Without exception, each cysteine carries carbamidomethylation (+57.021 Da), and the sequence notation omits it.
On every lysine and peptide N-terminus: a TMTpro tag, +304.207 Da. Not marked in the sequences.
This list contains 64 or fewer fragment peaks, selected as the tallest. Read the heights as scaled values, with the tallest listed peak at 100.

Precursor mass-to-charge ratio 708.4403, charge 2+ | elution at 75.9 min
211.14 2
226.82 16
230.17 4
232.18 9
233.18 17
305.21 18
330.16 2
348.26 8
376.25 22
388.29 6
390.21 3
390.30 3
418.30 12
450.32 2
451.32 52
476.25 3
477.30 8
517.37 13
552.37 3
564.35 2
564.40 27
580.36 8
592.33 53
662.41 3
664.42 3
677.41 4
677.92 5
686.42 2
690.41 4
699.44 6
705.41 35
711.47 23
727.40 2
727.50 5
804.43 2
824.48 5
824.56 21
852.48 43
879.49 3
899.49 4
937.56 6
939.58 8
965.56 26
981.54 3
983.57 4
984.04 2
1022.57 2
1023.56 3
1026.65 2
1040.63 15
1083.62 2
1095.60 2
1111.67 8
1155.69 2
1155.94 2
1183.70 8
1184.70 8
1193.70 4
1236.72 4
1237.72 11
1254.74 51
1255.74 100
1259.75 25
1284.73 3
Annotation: cleaved tag at 305.21, TDL internal at 330.16, a1 at 348.26, b1 at 376.25, y1 at 451.32, b2 at 477.30, y2 at 564.40, b3 at 592.33, a4 at 677.41, precursor-H2O++ at 699.44, b4 at 705.41, y3 at 711.47, y4 at 824.56, b5 at 852.48, y5 at 939.58, b6 at 965.56, y6 at 1040.63
Suggested sequence: ATDLFLK, high, 99%
Modified residues: only the fixed ones; Molecular formula: C54[13C]14H112N10[15N]4O17; Theoretical neutral mass: 1414.8681 Da; Bond coverage: 6 of 6; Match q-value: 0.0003; Protein match: Cell filamentation protein (fic, Q6MMC9); Precursor neutral mass: 1414.866 Da; Order taken from the database: none

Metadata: Proteins were digested with trypsin. Measurements were performed with Orbitrap Fusion Lumos as the instrument.